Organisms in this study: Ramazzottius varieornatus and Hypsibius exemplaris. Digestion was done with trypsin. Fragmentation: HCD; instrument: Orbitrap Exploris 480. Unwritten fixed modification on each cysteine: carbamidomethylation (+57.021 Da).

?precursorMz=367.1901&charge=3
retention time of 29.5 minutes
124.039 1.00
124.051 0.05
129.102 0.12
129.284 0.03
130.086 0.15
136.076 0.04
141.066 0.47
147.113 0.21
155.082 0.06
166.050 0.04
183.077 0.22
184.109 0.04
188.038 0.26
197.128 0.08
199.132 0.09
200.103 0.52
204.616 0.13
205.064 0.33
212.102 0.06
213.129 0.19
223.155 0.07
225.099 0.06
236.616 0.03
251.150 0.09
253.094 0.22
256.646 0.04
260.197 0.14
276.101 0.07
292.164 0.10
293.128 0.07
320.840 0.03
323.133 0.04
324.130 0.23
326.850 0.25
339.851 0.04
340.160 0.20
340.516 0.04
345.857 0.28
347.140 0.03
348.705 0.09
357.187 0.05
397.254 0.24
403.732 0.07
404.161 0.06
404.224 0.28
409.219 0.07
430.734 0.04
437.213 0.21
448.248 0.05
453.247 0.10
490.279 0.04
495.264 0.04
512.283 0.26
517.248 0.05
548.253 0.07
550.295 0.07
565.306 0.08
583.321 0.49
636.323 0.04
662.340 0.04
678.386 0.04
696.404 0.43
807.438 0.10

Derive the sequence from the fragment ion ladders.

The uncharged mass of the precursor at m/z 367.1901 (3+) is 1098.548 Da.

y ions, from the C-terminus, starting at water plus a proton (19.018):
y1 147.113: +128.095 = K
y2 260.197: +113.084 = L/I
y3 397.254: +137.057 = H
y4 512.283: +115.029 = D
y5 583.321: +71.038 = A
y6 696.404: +113.083 = L/I
End of the y ladder to MH+: 403.15 = an unresolved gap

The b-ion series, read from the N-terminus, with a start of 1.007 (one proton):
b2 205.064: +204.057 = a gap that could be G + M(+15.99)
b3 276.101: +71.037 = A
b4 404.161: +128.060 = Q
b5 517.248: +113.087 = L/I

Result: (204.057 Da)AQLADHLK, incomplete where a mass is shown. Leu and Ile weigh the same, so both are written L.

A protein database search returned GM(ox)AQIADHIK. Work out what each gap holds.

204.057 = GM(ox) (calculated 204.057)
Whole peptide: calculated 1098.549 Da, measured 1098.548.

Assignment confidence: very strong
Peaks accounted for: 147.113 y1; 260.197 y2; 397.254 y3; 199.132 y3++; 512.283 y4; 256.646 y4++; 583.321 y5; 292.164 y5++; 696.404 y6; 348.705 y6++; 205.064 b2; 276.101 b3; 404.161 b4; 517.248 b5; 129.102 y1-H2O; 130.086 y1-NH3; 565.306 y5-H2O; 807.438 y7-NH3; 403.732 y7-H2O++; 404.224 y7-NH3++; 141.066 b2-CH4SO; 212.102 b3-CH4SO; 340.160 b4-CH4SO; 453.247 b5-CH4SO; 345.857 p-CH4SO+++; 324.130 internal ADH; 347.140 internal M(ox)AQ; 437.213 internal IADH